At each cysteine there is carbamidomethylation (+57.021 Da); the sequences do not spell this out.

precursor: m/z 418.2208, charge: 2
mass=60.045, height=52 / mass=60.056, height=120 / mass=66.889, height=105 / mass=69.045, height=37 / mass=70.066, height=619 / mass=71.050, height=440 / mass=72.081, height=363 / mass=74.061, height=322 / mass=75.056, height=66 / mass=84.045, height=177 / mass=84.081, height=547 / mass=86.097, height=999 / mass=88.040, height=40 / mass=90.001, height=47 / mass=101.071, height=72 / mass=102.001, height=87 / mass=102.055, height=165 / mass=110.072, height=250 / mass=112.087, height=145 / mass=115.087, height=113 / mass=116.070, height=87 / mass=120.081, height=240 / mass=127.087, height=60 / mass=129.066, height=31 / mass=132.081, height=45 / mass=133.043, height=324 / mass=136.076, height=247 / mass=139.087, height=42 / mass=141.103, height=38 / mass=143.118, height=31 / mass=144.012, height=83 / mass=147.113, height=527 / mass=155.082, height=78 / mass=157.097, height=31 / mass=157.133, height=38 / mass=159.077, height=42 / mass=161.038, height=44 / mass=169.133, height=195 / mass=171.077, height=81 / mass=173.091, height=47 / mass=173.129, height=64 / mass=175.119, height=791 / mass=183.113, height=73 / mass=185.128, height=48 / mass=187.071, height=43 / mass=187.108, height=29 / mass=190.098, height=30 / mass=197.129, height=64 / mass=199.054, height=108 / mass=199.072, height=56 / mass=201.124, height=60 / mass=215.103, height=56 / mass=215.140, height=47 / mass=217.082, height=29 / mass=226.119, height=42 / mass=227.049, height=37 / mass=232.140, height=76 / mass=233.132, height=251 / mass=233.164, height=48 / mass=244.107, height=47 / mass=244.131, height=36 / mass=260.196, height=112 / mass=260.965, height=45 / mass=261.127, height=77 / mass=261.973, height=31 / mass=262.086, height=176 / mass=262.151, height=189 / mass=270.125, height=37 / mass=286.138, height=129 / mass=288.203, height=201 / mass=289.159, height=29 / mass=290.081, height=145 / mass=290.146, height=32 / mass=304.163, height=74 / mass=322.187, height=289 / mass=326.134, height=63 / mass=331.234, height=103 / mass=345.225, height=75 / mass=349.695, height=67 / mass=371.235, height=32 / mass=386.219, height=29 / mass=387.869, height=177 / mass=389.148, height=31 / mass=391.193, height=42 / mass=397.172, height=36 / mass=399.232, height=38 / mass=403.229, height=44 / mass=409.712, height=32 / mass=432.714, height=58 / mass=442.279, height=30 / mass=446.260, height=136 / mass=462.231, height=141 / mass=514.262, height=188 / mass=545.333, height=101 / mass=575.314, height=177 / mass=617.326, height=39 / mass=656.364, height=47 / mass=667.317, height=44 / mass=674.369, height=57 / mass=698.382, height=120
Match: M[Oxidation]LLAESR 0.99
Formula: C34H62N10O12S | Monoisotopic mass: 834.4269 Da | Share of listed intensity explained: 26% | Measured neutral mass: 834.427 Da
Labelled peaks: 175.119 y1 +R, 262.151 y2 +S, 391.193 y3 +E, 462.231 y4 +A, 575.314 y5 +L, 261.127 b2 +M[Oxidation]L, 197.129 b2-CH4SO, 233.132 a2, 386.219 prec-CH4SO++, 409.712 prec-NH3++, 60.045 imm S, 84.045 imm E-H2O, 86.097 imm L/I, 102.055 imm E, 112.087 imm R-NH3

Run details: The sample was obtained from Canis lupus familiaris. Sample details: strain: adipose-derived mesenchymal stem cells; material: secretome (conditioned culture medium); health: healthy donor; medium: serum-free DMEM low glucose, 48 h; extract: TCA/deoxycholate protein precipitation, trypsin digest. The protease used was trypsin. Instrument = Q Exactive Plus.